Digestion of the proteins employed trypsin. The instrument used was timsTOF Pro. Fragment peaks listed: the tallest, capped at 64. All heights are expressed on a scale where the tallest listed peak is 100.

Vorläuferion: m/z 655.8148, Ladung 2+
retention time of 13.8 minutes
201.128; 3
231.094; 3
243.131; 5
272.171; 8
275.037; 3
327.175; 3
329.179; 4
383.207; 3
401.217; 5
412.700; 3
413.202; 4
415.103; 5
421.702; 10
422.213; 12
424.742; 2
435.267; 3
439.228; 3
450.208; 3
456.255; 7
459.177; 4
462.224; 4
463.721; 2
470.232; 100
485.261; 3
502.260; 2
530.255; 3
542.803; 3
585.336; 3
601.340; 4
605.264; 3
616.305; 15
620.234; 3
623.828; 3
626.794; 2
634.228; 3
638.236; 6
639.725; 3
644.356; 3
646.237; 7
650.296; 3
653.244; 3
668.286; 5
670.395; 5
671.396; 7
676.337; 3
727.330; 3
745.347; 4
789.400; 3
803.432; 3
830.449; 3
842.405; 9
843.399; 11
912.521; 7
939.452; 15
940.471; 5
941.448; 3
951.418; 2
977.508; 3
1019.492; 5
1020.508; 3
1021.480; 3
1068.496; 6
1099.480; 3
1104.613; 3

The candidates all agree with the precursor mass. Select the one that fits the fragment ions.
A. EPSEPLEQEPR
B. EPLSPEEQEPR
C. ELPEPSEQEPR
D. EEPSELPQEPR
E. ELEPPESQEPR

Choose E, ELEPPESQEPR. Matched b and y ions stand at 2 for A, 2 for B, 7 for C, 2 for D and 10 for E.

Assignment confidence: 0.99
Fragment ions: 243.131 b2, 272.171 y2, 383.207 y3-H2O, 401.217 y3, 412.700 y7-H2O^2, 421.702 y7^2, 470.232 y8^2, 616.305 y5, 668.286 int(PPESQE), 727.330 y6-H2O, 745.347 y6, 842.405 y7, 939.452 y8, 1068.496 y9